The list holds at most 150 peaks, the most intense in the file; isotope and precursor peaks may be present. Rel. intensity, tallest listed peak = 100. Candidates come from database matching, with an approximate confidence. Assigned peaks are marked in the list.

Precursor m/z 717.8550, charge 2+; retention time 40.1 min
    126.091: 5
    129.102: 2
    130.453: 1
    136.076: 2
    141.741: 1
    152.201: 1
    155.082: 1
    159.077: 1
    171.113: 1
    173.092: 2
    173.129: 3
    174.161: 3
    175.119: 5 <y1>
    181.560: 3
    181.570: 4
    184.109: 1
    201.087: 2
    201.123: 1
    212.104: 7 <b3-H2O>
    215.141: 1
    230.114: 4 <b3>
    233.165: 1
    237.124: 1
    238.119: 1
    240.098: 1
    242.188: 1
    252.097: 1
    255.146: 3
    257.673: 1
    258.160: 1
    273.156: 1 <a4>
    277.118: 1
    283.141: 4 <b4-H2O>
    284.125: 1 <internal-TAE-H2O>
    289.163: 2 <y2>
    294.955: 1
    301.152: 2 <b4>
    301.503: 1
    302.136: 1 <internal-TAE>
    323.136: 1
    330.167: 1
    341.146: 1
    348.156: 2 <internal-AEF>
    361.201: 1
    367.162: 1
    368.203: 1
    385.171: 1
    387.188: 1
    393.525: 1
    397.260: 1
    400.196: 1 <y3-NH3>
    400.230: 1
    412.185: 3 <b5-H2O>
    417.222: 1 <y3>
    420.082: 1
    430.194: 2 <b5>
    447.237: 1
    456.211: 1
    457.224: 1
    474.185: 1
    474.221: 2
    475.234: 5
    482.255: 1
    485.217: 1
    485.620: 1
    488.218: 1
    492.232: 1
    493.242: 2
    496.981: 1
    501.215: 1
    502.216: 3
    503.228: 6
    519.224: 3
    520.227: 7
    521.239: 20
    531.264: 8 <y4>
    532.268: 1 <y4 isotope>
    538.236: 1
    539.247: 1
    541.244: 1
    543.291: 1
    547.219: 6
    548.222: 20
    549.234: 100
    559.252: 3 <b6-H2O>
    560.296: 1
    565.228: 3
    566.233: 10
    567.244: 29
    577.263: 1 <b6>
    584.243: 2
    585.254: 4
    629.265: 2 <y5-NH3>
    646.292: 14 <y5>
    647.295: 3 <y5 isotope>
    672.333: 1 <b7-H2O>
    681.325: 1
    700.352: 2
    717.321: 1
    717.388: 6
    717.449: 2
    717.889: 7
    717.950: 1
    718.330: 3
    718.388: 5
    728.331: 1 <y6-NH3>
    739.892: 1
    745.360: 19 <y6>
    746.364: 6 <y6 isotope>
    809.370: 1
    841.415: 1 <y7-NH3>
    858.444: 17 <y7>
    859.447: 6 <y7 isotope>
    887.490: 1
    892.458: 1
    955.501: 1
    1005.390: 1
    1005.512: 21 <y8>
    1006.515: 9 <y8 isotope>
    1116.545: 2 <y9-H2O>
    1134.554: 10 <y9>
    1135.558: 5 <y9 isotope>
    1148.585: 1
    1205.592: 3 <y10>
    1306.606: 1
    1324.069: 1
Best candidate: AGTAEFLVDNQNR (99%)
Molecular formula: C60H95N19O22
Intensity explained: 34%
Bonds covered: 10 of 12
Peptide ends: one end was not made by the enzyme

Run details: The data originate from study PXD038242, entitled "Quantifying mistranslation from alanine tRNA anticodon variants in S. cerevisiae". This sample is of Saccharomyces cerevisiae origin. Sample details: material: cells; medium: medium lacking leucine and uracil. Proteolysis was carried out with trypsin. MS2 spectra: HCD, acquired on Orbitrap Eclipse.